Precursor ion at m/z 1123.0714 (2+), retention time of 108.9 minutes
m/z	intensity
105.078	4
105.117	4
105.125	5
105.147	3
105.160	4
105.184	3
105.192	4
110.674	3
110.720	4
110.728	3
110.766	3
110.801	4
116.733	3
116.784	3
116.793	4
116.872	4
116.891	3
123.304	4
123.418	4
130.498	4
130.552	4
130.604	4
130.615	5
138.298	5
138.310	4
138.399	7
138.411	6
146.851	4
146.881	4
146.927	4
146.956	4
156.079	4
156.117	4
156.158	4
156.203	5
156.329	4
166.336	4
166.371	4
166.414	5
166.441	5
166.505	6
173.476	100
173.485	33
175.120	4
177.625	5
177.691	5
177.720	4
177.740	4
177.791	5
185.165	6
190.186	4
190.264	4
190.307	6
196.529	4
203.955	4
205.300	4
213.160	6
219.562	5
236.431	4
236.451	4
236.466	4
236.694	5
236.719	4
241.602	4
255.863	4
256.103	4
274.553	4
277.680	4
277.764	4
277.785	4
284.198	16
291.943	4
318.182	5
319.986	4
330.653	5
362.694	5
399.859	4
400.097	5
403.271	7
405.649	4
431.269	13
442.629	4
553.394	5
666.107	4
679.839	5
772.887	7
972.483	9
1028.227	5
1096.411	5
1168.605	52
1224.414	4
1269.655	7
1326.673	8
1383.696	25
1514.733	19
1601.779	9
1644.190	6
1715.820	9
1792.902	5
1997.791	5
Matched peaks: y1 (175.120), a2 (185.165), b2 (213.160), b3 (284.198), AFV internal (318.182), a4 (403.271), b4 (431.269), y8 (972.483), y10 (1168.605), y11 (1269.655), y12 (1326.673), y13 (1383.696), y14 (1514.733), y15 (1601.779), y16 (1715.820)
Interpretation: VIAFVNSMGGTPVSELYAAYR
Match probability: 0.99
Modified residues: none | Formula: C102H157N25O30S | Error: +1.5 ppm | Intensity explained: 28% | Cleavages seen: 12 of 20 | Protein match: phosphoenolpyruvate--glycerone phosphotransferase (DVU_0979, Q72DF0) | Organism: Nitratidesulfovibrio vulgaris | Neutral mass: 2244.128 Da | Residues the ladder does not order: V1-I2, P12-V13, S14-Y20

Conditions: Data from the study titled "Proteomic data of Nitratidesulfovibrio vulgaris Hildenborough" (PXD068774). Sample origin: Nitratidesulfovibrio vulgaris str. Hildenborough. Sample details: strain: Hildenborough DSM 644; material: whole cell pellet; treatment: no sulfamethoxazole; dose: 0 µM; medium: hydrogen, acetate, sulfate; time: day 31, late stationary phase; extract: tryptic digest of crude extract. The peptides result from digestion with trypsin. Data were collected with HCD fragmentation on Orbitrap Fusion.